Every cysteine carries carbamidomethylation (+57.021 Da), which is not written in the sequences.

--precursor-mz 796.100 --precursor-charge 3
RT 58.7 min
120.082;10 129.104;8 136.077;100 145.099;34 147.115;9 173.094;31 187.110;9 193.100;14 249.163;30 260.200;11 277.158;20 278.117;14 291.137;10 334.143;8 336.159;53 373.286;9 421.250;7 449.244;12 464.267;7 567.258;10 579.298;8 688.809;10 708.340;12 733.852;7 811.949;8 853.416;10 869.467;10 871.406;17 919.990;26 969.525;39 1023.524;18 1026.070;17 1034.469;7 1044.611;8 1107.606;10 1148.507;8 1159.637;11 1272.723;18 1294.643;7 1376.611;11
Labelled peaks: y1-18 = 129.104 | immonium Y = 136.077 | a2 = 145.099 | y1 = 147.115 | b2 = 173.094 | internal-YI-28 = 249.163 | y2 = 260.200 | internal-YI = 277.158 | b3 = 336.159 | y3 = 373.286 | a4 = 421.250 | b4 = 449.244 | internal-NHVI = 464.267 | y15^2 = 811.949 | y16^2 = 869.467 | y17^2 = 919.990 | y18^2 = 969.525 | y19^2 = 1026.070 | y10 = 1044.611 | y20^2 = 1107.606 | y11 = 1159.637 | y12 = 1272.723
Best hit: TAYIVTN[Deamidated]NHVIDGSDAIEVILK
How sure: 0.85
Could also be: TAYIVTNN[Deamidated]HVIDGSDAIEVILK (prob. 0.15)
Positional isomers that this scan does not fully resolve.
Elemental formula: C106H172N26O36; Measured neutral mass: 2385.278 Da

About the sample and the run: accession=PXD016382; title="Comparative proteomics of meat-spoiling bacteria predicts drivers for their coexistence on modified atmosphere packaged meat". Sample details: material: bacterial cells; medium: meat simulation medium; time: exponential growth phase. The protease here was trypsin. Precursors were fragmented using HCD; instrument: Q Exactive HF-X.